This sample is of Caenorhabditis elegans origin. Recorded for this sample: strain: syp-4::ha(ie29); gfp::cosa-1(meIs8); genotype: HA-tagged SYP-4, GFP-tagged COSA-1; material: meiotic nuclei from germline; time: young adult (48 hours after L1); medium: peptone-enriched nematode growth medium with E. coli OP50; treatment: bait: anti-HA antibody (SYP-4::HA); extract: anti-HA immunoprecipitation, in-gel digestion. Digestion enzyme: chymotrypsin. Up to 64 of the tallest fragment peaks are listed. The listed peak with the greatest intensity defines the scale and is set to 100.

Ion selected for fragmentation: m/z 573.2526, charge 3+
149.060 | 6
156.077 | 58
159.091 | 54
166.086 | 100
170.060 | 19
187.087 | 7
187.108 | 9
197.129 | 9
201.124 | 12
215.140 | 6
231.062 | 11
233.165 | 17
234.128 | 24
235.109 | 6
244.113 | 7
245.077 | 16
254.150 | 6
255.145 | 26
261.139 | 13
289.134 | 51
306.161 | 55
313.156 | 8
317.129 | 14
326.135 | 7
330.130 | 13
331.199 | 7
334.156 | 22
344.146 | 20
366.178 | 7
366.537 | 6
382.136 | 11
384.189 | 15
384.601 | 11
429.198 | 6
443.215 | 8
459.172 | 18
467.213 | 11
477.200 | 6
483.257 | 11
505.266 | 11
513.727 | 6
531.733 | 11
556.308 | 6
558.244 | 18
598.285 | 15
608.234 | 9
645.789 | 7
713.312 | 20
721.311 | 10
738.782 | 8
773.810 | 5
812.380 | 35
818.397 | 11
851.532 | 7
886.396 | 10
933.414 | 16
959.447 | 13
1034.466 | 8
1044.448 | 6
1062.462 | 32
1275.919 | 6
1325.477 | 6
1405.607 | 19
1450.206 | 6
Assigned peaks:
ion	m/z
y1 +F	166.086
y2 +F	313.156
b3 +KTT	331.199
b7	818.397
b8 +D	933.414
b8++	467.213
b9 +E	1062.462
b9++	531.733
b11++ +LD	645.789
b12 +D	1405.607
b5-H2O	556.308
b9-H2O	1044.448
a9	1034.466
internal LDD	344.146
Assignment: KTTKDEDDELDDFF
Confidence: 99%
Modified residues: none
Formula: C74H108N16O31
Precursor mass error: -0.4 ppm
Explained intensity: 26%
Organism: Caenorhabditis elegans
Termini: one end was not made by the enzyme
Order not fixed by the main ion series: K1-T3, K4-D7, L10-D11